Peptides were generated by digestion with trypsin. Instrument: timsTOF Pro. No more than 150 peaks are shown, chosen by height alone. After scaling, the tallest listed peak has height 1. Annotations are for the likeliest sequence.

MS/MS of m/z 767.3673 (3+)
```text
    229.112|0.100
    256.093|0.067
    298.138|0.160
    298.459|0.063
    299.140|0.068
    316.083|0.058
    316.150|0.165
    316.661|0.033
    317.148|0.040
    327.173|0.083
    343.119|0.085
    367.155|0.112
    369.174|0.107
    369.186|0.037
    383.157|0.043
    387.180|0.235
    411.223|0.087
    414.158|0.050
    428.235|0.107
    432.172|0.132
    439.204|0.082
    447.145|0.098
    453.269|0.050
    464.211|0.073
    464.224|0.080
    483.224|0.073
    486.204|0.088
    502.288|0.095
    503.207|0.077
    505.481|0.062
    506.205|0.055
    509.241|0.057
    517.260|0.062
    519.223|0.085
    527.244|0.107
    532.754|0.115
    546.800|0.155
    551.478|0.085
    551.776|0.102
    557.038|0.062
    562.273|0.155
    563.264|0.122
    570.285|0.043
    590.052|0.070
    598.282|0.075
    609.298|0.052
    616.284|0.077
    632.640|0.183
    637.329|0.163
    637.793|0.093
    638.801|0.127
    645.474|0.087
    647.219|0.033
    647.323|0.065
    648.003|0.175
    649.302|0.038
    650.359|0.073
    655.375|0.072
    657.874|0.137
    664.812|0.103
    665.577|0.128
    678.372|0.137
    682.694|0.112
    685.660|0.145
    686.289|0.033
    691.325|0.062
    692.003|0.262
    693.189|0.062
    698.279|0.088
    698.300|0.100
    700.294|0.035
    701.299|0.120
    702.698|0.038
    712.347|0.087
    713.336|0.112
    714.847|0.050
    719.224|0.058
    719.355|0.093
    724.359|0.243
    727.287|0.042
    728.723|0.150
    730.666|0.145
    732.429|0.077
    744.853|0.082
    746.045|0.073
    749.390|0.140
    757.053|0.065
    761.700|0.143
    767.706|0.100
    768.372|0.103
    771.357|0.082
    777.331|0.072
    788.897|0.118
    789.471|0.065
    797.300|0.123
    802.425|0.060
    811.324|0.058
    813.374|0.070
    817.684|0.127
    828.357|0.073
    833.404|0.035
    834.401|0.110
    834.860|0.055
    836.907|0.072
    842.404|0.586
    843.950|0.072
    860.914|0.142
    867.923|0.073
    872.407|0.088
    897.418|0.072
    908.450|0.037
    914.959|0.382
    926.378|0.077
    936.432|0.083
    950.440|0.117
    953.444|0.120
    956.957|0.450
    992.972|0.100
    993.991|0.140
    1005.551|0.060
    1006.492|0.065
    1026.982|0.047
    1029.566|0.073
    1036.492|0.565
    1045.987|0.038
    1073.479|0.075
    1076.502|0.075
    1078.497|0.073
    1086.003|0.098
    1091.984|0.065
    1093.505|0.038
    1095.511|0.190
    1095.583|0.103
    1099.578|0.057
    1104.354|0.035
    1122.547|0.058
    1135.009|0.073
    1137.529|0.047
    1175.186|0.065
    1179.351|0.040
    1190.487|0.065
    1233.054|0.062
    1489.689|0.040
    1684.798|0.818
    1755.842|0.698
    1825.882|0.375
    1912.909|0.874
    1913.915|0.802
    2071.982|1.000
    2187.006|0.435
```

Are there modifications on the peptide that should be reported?
Yes, this peptide has carbamidomethylation on C17.

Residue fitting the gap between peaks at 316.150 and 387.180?
Gap of 71.030 observed, consistent with residue mass 71.037 for alanine (A).

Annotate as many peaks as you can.
411.223 is y3 +TYK; 700.294 is y5 +C[+57.0215]E; 813.374 is y6 +I; 950.440 is y7 +H; 1684.798 is y14; 1755.842 is y15 +A; 992.972 is y18++ +ASA; 2071.982 is y19 +S; 1036.492 is y19++; 2187.006 is y20 +D; 316.150 is b3 +LDS; 387.180 is b4 +A; 616.284 is b7 +SAA; 713.336 is b8 +P; 647.323 is b13++; 551.776 is y9-H2O++; 834.401 is y14-NH3++; 298.138 is b3-H2O; 369.174 is b4-H2O; 527.244 is b6-H2O; 598.282 is b7-H2O; 638.801 is b13-NH3++; 872.407 is b17-NH3++; 936.432 is b18-H2O++; 761.700 is precursor-NH3+++; 464.224 is PQTH internal; 299.140 is b3-H2O iso1

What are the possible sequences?
LDSASAAPQTHTLGHIC[+57.0215]ETYK
Confidence in the match: 0.99
Alternatives: nothing close

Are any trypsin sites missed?
None present.

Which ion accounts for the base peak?
The peak at m/z 2071.982 is the ion y19, which here means the last 19 residues (SASAAPQTHTLGHICETYK), charge 1+.

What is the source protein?
Extracellular matrix protein 1b (A0A8C7LMD5, Oncorhynchus mykiss), residues 424 to 444 (shared; other genes: 3).

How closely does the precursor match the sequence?
By calculation the m/z is 767.3707, which means an error of -4.4 ppm.